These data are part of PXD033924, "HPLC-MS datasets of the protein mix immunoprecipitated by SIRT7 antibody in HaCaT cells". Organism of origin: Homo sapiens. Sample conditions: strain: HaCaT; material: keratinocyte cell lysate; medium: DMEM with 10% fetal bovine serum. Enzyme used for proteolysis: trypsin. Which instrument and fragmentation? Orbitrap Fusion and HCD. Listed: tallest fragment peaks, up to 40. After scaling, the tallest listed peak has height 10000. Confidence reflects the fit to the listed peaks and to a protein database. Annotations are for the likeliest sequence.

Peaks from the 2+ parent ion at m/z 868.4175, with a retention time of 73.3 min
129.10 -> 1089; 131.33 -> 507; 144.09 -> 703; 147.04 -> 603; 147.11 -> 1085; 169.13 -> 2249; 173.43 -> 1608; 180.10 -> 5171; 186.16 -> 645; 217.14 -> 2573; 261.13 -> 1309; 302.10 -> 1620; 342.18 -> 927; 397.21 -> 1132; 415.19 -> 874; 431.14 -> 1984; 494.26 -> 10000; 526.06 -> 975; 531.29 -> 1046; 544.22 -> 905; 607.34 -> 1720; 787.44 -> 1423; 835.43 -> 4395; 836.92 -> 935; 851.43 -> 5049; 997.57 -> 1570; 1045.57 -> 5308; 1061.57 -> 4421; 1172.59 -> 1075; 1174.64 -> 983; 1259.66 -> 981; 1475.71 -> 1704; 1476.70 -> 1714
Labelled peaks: y1 +K = 147.11; y3 +SY = 397.21; y4 +P = 494.26; y5 +L = 607.34; y7 +PM = 835.43; y9 +PL = 1045.57; y13 = 1475.71; b2 +LM[Oxidation] = 261.13; y1-H2O = 129.10; DGE internal = 302.10; DGEE internal = 431.14; y13 M+1 = 1476.70
Candidate peptides:
#1 LM[Oxidation]DGEEPLPMLPSYK - highly likely
Modifications: oxidation on M2; Molecular formula: C77H122N16O25S2; Precursor error: -0.2 ppm; Matched intensity: 48%; Bonds covered: 7 of 14; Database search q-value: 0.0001